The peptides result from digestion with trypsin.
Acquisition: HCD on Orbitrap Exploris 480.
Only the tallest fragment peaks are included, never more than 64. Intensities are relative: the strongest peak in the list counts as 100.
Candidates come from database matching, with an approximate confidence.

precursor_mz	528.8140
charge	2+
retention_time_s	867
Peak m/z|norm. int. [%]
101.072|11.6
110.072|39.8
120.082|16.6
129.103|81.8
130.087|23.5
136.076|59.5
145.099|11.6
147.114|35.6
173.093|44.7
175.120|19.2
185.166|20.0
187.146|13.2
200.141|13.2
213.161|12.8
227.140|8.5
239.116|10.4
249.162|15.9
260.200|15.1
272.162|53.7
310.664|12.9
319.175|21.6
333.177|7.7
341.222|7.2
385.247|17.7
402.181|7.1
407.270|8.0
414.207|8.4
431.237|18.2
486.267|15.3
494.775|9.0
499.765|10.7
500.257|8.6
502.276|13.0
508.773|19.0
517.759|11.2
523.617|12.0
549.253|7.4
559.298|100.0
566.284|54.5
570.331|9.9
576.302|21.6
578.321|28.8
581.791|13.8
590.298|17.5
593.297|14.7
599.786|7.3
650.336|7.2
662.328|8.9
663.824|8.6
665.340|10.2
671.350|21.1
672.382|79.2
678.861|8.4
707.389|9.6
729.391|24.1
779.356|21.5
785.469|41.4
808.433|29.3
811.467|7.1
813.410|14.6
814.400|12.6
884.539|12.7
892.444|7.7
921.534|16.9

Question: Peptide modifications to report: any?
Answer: None to report.

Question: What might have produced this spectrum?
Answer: TAVILGAGGAAR [almost certain]

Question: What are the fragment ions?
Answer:
175.120: y1
431.237: y5
502.276: y6
559.298: y7
672.382: y8
785.469: y9
884.539: y10
173.093: b2
272.162: b3
385.247: b4
811.467: b10
145.099: a2
Likely co-fragmented peptide: KTSNPHITHYFIK [z=3] - y1 147.114, y2 260.200, y3 407.270, y4 570.331, b6 665.340, y5 707.389